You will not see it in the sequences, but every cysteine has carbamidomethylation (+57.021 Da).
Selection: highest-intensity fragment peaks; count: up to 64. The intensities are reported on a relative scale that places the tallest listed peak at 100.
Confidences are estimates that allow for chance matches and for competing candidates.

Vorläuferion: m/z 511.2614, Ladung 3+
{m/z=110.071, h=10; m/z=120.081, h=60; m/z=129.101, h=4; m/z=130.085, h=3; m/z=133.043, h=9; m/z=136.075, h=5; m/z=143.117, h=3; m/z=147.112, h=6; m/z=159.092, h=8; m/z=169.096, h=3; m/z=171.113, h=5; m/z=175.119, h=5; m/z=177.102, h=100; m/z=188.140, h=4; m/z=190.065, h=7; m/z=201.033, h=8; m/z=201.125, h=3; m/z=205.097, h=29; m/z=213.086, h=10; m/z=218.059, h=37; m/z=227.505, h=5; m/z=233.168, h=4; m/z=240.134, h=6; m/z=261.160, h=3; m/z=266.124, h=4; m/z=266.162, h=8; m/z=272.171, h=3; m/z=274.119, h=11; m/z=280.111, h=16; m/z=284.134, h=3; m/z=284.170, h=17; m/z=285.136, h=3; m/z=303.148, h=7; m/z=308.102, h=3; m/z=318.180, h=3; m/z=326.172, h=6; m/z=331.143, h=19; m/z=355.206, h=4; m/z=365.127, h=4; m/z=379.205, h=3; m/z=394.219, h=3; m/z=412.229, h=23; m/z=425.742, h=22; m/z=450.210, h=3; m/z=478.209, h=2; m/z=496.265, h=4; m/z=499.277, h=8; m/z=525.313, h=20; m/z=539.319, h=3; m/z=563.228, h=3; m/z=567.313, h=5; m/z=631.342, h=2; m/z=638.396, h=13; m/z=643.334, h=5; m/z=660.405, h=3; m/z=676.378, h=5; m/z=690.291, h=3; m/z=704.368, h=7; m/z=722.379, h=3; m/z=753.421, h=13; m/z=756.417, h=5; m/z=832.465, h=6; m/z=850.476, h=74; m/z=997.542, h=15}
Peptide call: GFLGCFPDILGAHK
Assignment confidence: very strong
Elemental formula: C71H106N18O18S
Intensity explained: 80%
Bonds covered: 11 of 13
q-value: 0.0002
From protein: Sorting nexin (SNX9, F1N6W6)
Residues: 527-540
Order not fixed by the main ion series: G1-F2, G4-C5
Interpreted peaks: 147.112 is y1; 284.170 is y2; 355.206 is y3; 412.229 is y4; 525.313 is y5; 638.396 is y6; 753.421 is y7; 850.476 is y8; 425.742 is y8++; 997.542 is y9; 499.277 is y9++; 205.097 is b2; 318.180 is b3; 129.101 is y1-H2O; 130.085 is y1-NH3; 266.162 is y2-H2O; 394.219 is y4-H2O; 832.465 is y8-H2O; 177.102 is a2; 143.117 is internal LG-CO; 171.113 is internal LG; 190.065 is internal GC-CO; 213.086 is internal PD; 218.059 is internal GC; 261.160 is internal FL; 266.124 is internal GAH; 326.172 is internal PDI; 331.143 is internal LGC; 365.127 is internal GCF; 379.205 is internal LGAH; 478.209 is internal FLGC; 567.313 is internal PDILGA; 110.071 is H immonium; 120.081 is F immonium; 133.043 is C(cam) immonium

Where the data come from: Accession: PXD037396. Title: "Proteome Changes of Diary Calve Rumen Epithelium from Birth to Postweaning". The analysed material came from Bos taurus. Experimental condition: strain: Holstein; material: rumen epithelium. The protease used was trypsin. Instrument: Q Exactive HF; fragmentation: HCD.